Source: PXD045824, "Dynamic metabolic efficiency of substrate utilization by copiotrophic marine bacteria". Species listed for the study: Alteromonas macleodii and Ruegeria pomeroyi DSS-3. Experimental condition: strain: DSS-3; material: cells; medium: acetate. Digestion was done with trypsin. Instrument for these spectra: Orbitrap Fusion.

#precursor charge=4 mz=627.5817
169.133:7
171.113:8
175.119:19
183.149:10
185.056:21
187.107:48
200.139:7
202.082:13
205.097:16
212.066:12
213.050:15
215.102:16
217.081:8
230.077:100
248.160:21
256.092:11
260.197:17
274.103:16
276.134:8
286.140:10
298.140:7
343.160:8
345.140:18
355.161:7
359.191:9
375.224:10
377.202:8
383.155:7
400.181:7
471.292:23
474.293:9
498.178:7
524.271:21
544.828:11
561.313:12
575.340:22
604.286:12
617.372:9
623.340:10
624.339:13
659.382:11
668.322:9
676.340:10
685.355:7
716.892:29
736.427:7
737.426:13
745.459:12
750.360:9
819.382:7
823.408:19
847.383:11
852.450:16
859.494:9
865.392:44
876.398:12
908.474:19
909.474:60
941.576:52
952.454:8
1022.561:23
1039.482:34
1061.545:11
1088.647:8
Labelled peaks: y1 +R at 175.119, y6 at 745.459, y8 +PV at 941.576, y8++ at 471.292, y9 +F at 1088.647, y9++ at 544.828, y12++ +SAA at 659.382, y13++ +D at 716.892, b6 at 750.360, b7 +D at 865.392, b7-H2O at 847.383, internal DSA-H2O at 256.092, internal DSA at 274.103, internal DSAA at 345.140
Peptide: KLYTEDDPIDSAAFPVKVETLR (highly likely, 90%)
Molecular formula: C113H179N27O37
Error: +0.9 ppm
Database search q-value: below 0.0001
From protein: TldD/PmbA family protein (SPO3077, Q5LNX6)
Residues: 113-134
Measured neutral mass: 2506.298 Da
Probable second peptide in the scan: VADNITAMSDGNLTVDLK [z=3] - b2 at 171.113, y2 at 260.197, b3 at 286.140, y3 at 375.224, b4 at 400.181, y4 at 474.293, y5 at 575.340, b7 at 685.355, y8 at 859.494, y10 at 1061.545